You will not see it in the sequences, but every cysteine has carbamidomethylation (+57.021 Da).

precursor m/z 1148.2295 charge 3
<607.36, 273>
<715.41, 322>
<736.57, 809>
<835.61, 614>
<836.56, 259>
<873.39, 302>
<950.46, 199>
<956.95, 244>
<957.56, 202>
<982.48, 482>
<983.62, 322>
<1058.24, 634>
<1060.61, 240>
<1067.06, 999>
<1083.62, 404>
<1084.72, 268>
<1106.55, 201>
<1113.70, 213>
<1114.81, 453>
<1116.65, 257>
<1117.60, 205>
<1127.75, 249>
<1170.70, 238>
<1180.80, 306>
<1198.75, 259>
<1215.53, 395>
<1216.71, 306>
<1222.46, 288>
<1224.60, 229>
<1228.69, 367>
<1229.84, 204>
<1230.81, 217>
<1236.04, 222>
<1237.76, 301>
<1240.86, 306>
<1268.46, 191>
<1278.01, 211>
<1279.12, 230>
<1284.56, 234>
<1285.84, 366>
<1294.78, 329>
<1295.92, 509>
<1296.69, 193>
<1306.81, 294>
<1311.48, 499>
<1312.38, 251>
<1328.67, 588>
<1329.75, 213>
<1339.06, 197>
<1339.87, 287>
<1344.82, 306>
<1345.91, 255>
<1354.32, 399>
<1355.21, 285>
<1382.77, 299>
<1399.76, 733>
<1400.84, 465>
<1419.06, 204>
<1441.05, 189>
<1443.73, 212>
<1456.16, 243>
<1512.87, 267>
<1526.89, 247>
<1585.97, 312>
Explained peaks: 607.36 = y5 | 736.57 = y6 +E | 835.61 = y7 +V | 982.48 = y8 +F | 1083.62 = y9 +T | 1170.70 = y10 +S | 1284.56 = y11 +N | 1399.76 = y12 +D | 1512.87 = y13 +I | 950.46 = y17++ | 1058.24 = y19++ +DT | 1114.81 = y20++ +L | 1228.69 = y22++ +EV | 1285.84 = y23++ +N | 715.41 = b6 | 873.39 = b8 +SA | 1116.65 = b10 +NE | 1215.53 = b11 +V | 1328.67 = b12 +L | 1443.73 = b13 +D | 1180.80 = b22++ | 1354.32 = b25++ +TFV | 1419.06 = b26++ +E | 1382.77 = y12-NH3 | 956.95 = b18-H2O++ | 1295.92 = b24-H2O++ | 1526.89 = b28-H2O++ or b14-H2O | 836.56 = y7 M+1 | 983.62 = y8 M+1 | 1084.72 = y9 M+1 | 1117.60 = b10 M+1 | 1216.71 = b11 M+1 | 1329.75 = b12 M+1 | 1400.84 = y12 M+1
Best match: INPFDQSANEVLDTLDSAIDNSTFVESFVVR (confidence 0.99)
Chemical formula: C151H232N38O54; Monoisotopic mass: 3441.6576 Da; Share of listed intensity explained: 60%; Cleavages seen: 17 of 30; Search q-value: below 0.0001; Measured neutral mass: 3441.667 Da

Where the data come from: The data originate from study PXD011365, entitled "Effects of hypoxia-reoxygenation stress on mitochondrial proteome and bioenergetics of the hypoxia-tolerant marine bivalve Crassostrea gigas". Biological source: Magallana gigas. Experimental condition: material: gill mitochondria; extract: phosphoprotein-enriched mitochondrial proteins. For digestion, trypsin was used. Fragment tolerance: 0.5 m/z.